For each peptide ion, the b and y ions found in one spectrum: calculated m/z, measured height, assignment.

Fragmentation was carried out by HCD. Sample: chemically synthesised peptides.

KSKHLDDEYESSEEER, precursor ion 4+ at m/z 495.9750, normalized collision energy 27
    175.119 : 9 "y1"
    216.134 : 1 "b2"
    217.106 : 1 "y3++"
    281.627 : 2 "y4++"
    297.690 : 1 "b5++"
    304.162 : 20 "y2"
    325.143 : 10 "y5++"
    344.229 : 2 "b3"
    355.203 : 1 "b6++"
    368.659 : 8 "y6++"
    412.717 : 5 "b7++"
    415.863 : 2 "b10+++"
    433.204 : 56 "y3"
    444.874 : 3 "b11+++"
    477.238 : 53 "b8++"
    481.288 : 2 "b4"
    558.770 : 100 "b9++"
    562.247 : 55 "y4"
    594.372 : 2 "b5"
    623.291 : 64 "b10++"
    649.279 : 44 "y5"
    666.807 : 23 "b11++"
    709.399 : 2 "b6"
    710.323 : 7 "b12++"
    736.311 : 41 "y6"
    774.844 : 3 "b13++"
    824.426 : 2 "b7"
    839.366 : 1 "b14++"
    865.353 : 3 "y7"
    953.469 : 3 "b8"
    1116.532 : 2 "b9"

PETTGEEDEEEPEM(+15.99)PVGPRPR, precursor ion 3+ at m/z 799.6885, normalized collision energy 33
    227.103 : 100 "b2"
    263.166 : 1 "y4++"
    272.172 : 8 "y2"
    291.677 : 3 "y5++"
    328.150 : 32 "b3"
    341.211 : 1 "y6++"
    389.738 : 8 "y7++"
    429.198 : 5 "b4"
    463.255 : 8 "y8++"
    486.219 : 2 "b5"
    525.326 : 3 "y4"
    527.777 : 1 "y9++"
    576.303 : 24 "y10++"
    582.347 : 4 "y5"
    615.262 : 4 "b6"
    640.824 : 8 "y11++"
    681.415 : 1 "y6"
    705.346 : 7 "y12++"
    744.305 : 3 "b7"
    769.867 : 16 "y13++"
    778.468 : 4 "y7"
    827.380 : 9 "y14++"
    859.332 : 3 "b8"
    891.902 : 10 "y15++"
    956.423 : 5 "y16++"
    984.934 : 21 "y17++"
    988.374 : 1 "b9"
    1035.458 : 18 "y18++"
    1085.981 : 35 "y19++"
    1117.417 : 1 "b10"
    1150.503 : 13 "y20++"
    1246.459 : 3 "b11"
    1280.642 : 1 "y11"

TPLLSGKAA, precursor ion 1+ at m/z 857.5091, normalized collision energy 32
    199.108 : 17 "b2"
    289.187 : 16 "y3"
    312.192 : 100 "b3"
    346.208 : 21 "y4"
    425.276 : 52 "b4"
    433.241 : 36 "y5"
    512.308 : 26 "b5"
    546.325 : 26 "y6"
    659.409 : 6 "y7"
    697.424 : 43 "b7"
    756.461 : 16 "y8"
    768.461 : 55 "b8"

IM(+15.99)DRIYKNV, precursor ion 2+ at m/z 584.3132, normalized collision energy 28
    232.129 : 50 "y2"
    360.224 : 25 "y3"
    468.752 : 53 "b7++"
    525.774 : 100 "b8++"
    645.339 : 40 "b5"
    808.402 : 61 "b6"
    936.497 : 97 "b7"
    1054.535 : 27 "y8"

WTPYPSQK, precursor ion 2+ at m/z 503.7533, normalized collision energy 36
    147.113 : 4 "y1"
    230.132 : 1 "y4++"
    275.171 : 7 "y2"
    288.134 : 7 "b2"
    311.663 : 1 "y5++"
    360.190 : 5 "y6++"
    362.203 : 12 "y3"
    410.714 : 1 "y7++"
    459.256 : 100 "y4"
    622.320 : 15 "y5"
    719.372 : 28 "y6"
    820.420 : 3 "y7"

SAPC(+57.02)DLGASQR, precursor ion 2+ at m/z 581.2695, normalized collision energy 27
    159.076 : 2 "b2"
    175.119 : 1 "y1"
    256.129 : 1 "b3"
    303.178 : 1 "y2"
    390.210 : 1 "y3"
    416.160 : 1 "b4"
    453.709 : 1 "y8++"
    461.247 : 1 "y4"
    502.235 : 100 "y9++"
    518.268 : 6 "y5"
    531.187 : 1 "b5"
    537.753 : 1 "y10++"
    631.352 : 3 "y6"
    644.271 : 1 "b6"
    746.379 : 7 "y7"
    772.329 : 1 "b8"
    906.410 : 5 "y8"
    1003.463 : 7 "y9"